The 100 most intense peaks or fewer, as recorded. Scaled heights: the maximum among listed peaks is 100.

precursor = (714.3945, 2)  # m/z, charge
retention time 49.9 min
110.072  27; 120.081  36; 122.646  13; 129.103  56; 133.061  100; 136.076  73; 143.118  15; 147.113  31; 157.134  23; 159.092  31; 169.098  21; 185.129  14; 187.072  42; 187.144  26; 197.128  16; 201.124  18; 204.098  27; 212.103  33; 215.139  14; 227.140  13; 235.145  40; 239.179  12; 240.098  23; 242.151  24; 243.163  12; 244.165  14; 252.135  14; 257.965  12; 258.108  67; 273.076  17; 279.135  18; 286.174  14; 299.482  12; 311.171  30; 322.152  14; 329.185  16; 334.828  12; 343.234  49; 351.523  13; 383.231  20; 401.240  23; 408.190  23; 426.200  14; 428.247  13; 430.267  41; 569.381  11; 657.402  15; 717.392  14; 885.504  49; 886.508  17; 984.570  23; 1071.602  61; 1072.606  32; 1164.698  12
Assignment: EGAVSVLDNLSPVK, high
PTMs: none | Calculated monoisotopic mass: 1426.7668 Da | Share of listed intensity explained: 38% | Bond coverage: 9 of 13 | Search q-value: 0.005 | Neutral mass: 1426.774 Da
Labelled peaks:
mz,ion
129.103,y1-H2O
147.113,y1
187.072,b2
240.098,b3-H2O
258.108,b3
286.174,internal VSV
343.234,y3
426.200,b5-H2O
430.267,y4
657.402,y6
885.504,y8
886.508,y8 iso1
984.570,y9
1071.602,y10
1072.606,y10 iso1

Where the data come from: Proteolysis was carried out with trypsin. Fragment spectra were generated by HCD and measured on Q Exactive.